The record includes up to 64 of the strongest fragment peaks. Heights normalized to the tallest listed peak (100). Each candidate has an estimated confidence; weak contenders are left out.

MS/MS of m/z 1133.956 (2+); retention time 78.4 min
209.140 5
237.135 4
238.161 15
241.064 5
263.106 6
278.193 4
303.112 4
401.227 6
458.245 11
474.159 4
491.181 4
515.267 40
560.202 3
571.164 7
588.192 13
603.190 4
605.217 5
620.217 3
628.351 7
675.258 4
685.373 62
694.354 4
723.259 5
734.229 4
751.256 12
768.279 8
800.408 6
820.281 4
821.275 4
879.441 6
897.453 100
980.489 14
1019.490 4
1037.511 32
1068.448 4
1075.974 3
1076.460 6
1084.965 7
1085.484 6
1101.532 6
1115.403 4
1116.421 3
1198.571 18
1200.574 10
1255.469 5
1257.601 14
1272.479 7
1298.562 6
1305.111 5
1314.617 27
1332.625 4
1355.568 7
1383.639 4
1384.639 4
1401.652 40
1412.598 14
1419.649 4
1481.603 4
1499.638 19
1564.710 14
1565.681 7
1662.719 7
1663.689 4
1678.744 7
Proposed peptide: MGMGNNYSGGYGT[Phospho]PDGLGGYGR[Label:13C(6)]
Conf.: firm, 99%
Other contenders: none close
Modifications: phosphorylation on T13 and a heavy SILAC label on R22
Formula: C85[13C]6H134N27O35PS2
Order not shown by the fragments: G2-N5, Y11-T13, G21-R22
Marked peaks: y2+ at 238.161, MGN internal at 303.112, y3+ at 401.227, y4+ at 458.245, b5+ at 491.181, y5+ at 515.267, b6-NH3+ at 588.192, b6+ at 605.217, y6+ at 628.351, y7+ at 685.373, b7-NH3+ at 751.256, b7+ at 768.279, y8+ at 800.408, y9-H2O+ at 879.441, y9+ at 897.453, y10-H3PO4+ at 980.489, y11-H3PO4+ at 1037.511, y21++ at 1068.448, precursor-H3PO4++ at 1084.965, b11-NH3+ at 1115.403, y12-H3PO4+ at 1200.574, y13-H3PO4+ at 1257.601, b13-H3PO4+ at 1272.479, y12+ at 1298.562, y14-H3PO4+ at 1314.617, y13+ at 1355.568, y15-H3PO4+ at 1401.652, y14+ at 1412.598, y15-H2O+ at 1481.603, y15+ at 1499.638, y16-H3PO4+ at 1564.710, y16+ at 1662.719, y17-H3PO4+ at 1678.744

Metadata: Organism: Homo sapiens. Experimental condition: strain: Jurkat (CD22BBz CAR clone) co-incubated with NALM6; material: cells; time: 15 min co-incubation; extract: phosphopeptides (TiO2 and Fe-NTA enrichment); fraction: high pH fraction 5. Proteolytic enzyme: trypsin. Instrument = Q Exactive HF-X; fragmentation = HCD.